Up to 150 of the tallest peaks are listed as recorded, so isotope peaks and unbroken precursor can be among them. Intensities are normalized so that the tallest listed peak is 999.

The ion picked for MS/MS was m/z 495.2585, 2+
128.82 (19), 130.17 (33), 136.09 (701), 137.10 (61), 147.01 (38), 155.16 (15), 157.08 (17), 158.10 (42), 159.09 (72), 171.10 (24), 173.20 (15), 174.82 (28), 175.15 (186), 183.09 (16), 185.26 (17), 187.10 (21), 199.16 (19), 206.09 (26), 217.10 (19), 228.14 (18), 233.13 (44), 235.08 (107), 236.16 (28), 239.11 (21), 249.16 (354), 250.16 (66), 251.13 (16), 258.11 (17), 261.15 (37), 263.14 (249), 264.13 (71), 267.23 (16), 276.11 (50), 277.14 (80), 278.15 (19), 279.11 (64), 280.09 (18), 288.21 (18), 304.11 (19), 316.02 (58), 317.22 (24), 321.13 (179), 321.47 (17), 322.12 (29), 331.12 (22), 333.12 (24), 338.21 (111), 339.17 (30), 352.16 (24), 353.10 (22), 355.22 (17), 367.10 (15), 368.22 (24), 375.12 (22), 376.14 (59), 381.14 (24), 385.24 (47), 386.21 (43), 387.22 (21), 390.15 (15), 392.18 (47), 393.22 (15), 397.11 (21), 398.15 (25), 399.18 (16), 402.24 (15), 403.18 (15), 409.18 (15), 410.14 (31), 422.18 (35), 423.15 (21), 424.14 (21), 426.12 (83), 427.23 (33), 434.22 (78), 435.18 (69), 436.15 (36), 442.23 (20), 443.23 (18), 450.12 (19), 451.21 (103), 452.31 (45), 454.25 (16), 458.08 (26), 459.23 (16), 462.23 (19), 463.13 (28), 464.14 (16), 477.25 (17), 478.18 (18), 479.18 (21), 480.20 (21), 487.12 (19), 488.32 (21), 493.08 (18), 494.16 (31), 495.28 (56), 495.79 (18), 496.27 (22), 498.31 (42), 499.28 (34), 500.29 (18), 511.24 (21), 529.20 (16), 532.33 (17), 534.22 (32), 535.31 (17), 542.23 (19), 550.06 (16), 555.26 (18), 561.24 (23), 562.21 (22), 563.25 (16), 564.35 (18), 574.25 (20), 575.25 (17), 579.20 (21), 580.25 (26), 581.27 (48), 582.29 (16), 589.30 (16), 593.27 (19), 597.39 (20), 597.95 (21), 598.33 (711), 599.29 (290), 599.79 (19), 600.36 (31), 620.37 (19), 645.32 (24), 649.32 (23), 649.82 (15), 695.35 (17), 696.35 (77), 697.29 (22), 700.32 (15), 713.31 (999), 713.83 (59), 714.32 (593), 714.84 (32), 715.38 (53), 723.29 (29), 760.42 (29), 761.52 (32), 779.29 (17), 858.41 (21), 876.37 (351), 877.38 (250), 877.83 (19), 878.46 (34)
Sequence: LYDFIYR - confident, 99%
Modifications: none | Backbone bonds with an ion: 6 of 6 | Measured neutral mass: 988.502 Da
Peak assignments: 175.15 is y1 +R; 338.21 is y2 +Y; 451.21 is y3 +I; 598.33 is y4 +F; 713.31 is y5 +D; 876.37 is y6 +Y; 277.14 is b2 +LY; 392.18 is b3 +D; 158.10 is y1-NH3; 321.13 is y2-NH3; 434.22 is y3-NH3; 581.27 is y4-NH3; 696.35 is y5-NH3; 858.41 is y6-H2O; 249.16 is a2; 136.09 is imm Y; 393.22 is b3 isotope; 582.29 is y4-NH3 isotope; 599.29 is y4 isotope; 697.29 is y5-NH3 isotope; 877.38 is y6 isotope

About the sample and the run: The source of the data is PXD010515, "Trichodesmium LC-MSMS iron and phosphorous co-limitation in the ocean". Sample source (organism): Trichodesmium erythraeum IMS101. The sample: strain: IMS101. The peptides result from digestion with trypsin. Instrument for these spectra: Orbitrap Fusion. Low-resolution MS/MS; allow 0.5 m/z on fragment masses.